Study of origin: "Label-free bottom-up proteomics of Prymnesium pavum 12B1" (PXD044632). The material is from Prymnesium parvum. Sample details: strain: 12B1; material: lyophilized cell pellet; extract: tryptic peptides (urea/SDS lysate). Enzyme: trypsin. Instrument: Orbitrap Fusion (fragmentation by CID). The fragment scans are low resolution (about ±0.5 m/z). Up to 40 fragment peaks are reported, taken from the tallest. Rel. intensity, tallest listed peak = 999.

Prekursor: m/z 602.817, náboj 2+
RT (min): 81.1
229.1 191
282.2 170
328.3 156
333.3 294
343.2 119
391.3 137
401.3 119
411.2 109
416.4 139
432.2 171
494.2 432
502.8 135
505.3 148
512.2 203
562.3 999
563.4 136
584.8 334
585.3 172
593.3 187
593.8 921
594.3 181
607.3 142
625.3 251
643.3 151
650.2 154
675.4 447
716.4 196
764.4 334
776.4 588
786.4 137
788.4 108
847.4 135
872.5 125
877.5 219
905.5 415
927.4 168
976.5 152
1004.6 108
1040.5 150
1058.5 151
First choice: IDVLNSMVGTR
Certainty: 0.99
Lower-ranked matches: -
PTMs: none; Chemical formula: C50H89N15O17S; Bonds covered: 7 of 10; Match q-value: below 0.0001; Protein's organism: Prymnesium parvum; Precursor neutral mass: 1203.619 Da
Fragment ions:
229.1 191 (b(2))
282.2 170 (y(5)^2+)
328.3 156 (b(3))
333.3 294 (y(3))
343.2 119 (none)
391.3 137 (none)
401.3 119 (none)
411.2 109 (none)
416.4 139 (none)
432.2 171 (y(4))
494.2 432 (none)
502.8 135 (none)
505.3 148 (none)
512.2 203 (none)
562.3 999 (none)
563.4 136 (none)
584.8 334 (none)
585.3 172 (none)
593.3 187 (none)
593.8 921 (precursor-H2O^2+)
594.3 181 (none)
607.3 142 (none)
625.3 251 (b(6)-NH3)
643.3 151 (none)
650.2 154 (y(6))
675.4 447 (none)
716.4 196 (none)
764.4 334 (y(7))
776.4 588 (none)
786.4 137 (none)
788.4 108 (none)
847.4 135 (none)
872.5 125 (b(8))
877.5 219 (y(8))
905.5 415 (none)
927.4 168 (none)
976.5 152 (y(9))
1004.6 108 (none)
1040.5 150 (none)
1058.5 151 (none)